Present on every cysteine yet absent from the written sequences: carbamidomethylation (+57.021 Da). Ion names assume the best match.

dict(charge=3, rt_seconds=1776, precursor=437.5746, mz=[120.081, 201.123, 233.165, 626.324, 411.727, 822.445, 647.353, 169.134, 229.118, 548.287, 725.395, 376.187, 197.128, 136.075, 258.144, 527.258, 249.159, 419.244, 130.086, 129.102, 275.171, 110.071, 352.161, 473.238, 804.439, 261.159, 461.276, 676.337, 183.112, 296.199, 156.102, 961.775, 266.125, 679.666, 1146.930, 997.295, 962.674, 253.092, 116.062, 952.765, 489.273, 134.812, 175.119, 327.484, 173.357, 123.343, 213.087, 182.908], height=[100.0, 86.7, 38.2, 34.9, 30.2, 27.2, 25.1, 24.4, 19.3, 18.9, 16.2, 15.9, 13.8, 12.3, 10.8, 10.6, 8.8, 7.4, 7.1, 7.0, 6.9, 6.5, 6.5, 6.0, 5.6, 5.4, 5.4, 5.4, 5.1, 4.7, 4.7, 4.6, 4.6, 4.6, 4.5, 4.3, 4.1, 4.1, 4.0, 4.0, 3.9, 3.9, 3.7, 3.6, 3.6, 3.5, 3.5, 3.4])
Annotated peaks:
m/z 275.171: y2 +QK
m/z 527.258: y4 +DH
m/z 626.324: y5 +V
m/z 725.395: y6 +V
m/z 822.445: y7 +P
m/z 411.727: y7^2
m/z 261.159: b2 +FI
m/z 376.187: b3 +D
m/z 489.273: b4 +I
m/z 129.102: y1-18
m/z 130.086: y1-17
m/z 258.144: y2-17
m/z 804.439: y7-18
m/z 233.165: a2
m/z 461.276: a4
m/z 169.134: internal PV-28
m/z 197.128: internal PV
m/z 201.123: internal ID-28
m/z 229.118: internal ID
m/z 253.092: internal DH
m/z 266.125: internal HQ
m/z 296.199: internal PVV
m/z 352.161: internal VDH
m/z 548.287: internal PVVDH
m/z 676.337: internal PVVDHQ
m/z 110.071: Imm-H
m/z 120.081: Imm-F
Best hit: FIDIPVVDHQK (99%)
Error: -0.8 ppm
Matched intensity: 81%
Backbone bonds with an ion: 7 of 10
Order taken from the database: F1-I2, D8-H9, Q10-K11

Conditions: Protein digestion was performed with trypsin. Analysis was carried out on Q Exactive.